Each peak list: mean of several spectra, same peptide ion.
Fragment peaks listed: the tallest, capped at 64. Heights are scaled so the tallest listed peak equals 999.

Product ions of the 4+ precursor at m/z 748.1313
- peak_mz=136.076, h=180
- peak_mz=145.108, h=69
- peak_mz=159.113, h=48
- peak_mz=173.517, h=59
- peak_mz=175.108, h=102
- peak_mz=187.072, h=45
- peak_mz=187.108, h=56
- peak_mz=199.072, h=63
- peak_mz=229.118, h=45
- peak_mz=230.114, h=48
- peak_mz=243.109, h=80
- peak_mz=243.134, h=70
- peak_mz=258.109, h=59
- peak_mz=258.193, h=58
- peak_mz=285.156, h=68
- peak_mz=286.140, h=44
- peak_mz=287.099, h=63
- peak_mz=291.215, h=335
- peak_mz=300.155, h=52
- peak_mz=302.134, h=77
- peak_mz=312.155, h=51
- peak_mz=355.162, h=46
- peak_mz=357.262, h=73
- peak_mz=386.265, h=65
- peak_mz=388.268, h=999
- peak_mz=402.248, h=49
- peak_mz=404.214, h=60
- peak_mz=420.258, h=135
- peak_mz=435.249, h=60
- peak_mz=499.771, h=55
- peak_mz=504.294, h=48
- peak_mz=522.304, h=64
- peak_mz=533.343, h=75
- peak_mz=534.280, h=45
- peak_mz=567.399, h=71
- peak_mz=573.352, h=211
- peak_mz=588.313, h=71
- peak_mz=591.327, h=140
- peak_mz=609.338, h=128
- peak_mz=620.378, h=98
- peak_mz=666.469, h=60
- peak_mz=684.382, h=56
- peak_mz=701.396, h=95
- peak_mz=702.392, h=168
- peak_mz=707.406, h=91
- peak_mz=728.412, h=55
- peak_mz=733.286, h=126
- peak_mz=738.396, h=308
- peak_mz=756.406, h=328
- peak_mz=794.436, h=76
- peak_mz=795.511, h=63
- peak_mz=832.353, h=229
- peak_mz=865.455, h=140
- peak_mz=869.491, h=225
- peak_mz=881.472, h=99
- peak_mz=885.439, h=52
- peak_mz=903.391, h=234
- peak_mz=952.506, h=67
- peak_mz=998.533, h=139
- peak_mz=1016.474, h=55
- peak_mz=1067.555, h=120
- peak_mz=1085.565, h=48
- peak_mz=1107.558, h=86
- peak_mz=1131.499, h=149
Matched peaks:
136.076  immonium Y
145.108  whole tag
159.113  internal-SV-CO
187.072  internal-DA
187.108  internal-SV
229.118  internal-LD
243.109  internal-NQ
243.134  internal-IE
258.193  b1
285.156  internal-NGI
286.140  internal-VDA
287.099  internal-DNG
291.215  y1
300.155  internal-DAL
302.134  internal-SVD
388.268  y2
504.294  b3-H2O
522.304  b3
573.352  y4
591.327  b4-H2O
609.338  b4
684.382  y5-H2O
702.392  y5
728.412  a5
738.396  b5-H2O
756.406  b5
865.455  y6
869.491  b6
998.533  b7
1067.555  b8-H2O
1085.565  b8
1107.558  y8
Proposed sequence: (itraq4)-LYTSFIESVDALDNGINQYEGQPK(itraq4) - secure, 99%
PTMs: an iTRAQ 4-plex tag on the N-terminus and an iTRAQ 4-plex tag on K24 | Calculated mass: 2988.4960 Da | Intensity explained: 63% | Cleavages seen: 13 of 23 | Stretches of unproven order: Y2-T3, V9-I16, N17-Q18, G21-Q22

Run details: The sample comes from Plasmodium falciparum. Frag. method: HCD.